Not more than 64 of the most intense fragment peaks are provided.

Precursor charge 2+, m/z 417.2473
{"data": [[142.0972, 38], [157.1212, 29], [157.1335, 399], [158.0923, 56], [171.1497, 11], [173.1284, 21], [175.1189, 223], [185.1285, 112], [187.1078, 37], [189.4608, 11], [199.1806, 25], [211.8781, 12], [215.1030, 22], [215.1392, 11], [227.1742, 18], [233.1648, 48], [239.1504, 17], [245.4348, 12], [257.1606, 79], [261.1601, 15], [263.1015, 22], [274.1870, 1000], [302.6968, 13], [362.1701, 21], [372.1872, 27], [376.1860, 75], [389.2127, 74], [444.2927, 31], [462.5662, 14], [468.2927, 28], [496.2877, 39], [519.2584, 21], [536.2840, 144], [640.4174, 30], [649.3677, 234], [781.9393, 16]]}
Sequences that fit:
- AIIFDVR | 0.99
Formula: C39H64N10O10
Precursor mass error: -0.8 ppm
Cleavages seen: 5 of 6
Protein's organism: Madurella mycetomatis
What each peak is: y_1 at 175.1189 | y_2 at 274.1870 | y_3 at 389.2127 | y_4 at 536.2840 | y_5 at 649.3677 | b_2 at 185.1285 | y_1-NH3 at 158.0923 | y_2-NH3 at 257.1606 | y_3-NH3 at 372.1872 | y_4-NH3 at 519.2584 | a_2 at 157.1335 | DV-CO internal at 187.1078 | II-CO internal at 199.1806 | DV internal at 215.1030 | II internal at 227.1742 | IF-CO internal at 233.1648 | IF internal at 261.1601 | FD internal at 263.1015 | FDV internal at 362.1701 | IFD internal at 376.1860

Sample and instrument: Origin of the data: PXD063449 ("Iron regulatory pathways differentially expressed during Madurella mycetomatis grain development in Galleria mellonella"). The sample originates from Madurella mycetomatis. The protease here was trypsin. Instrument: Q Exactive; fragmentation: HCD.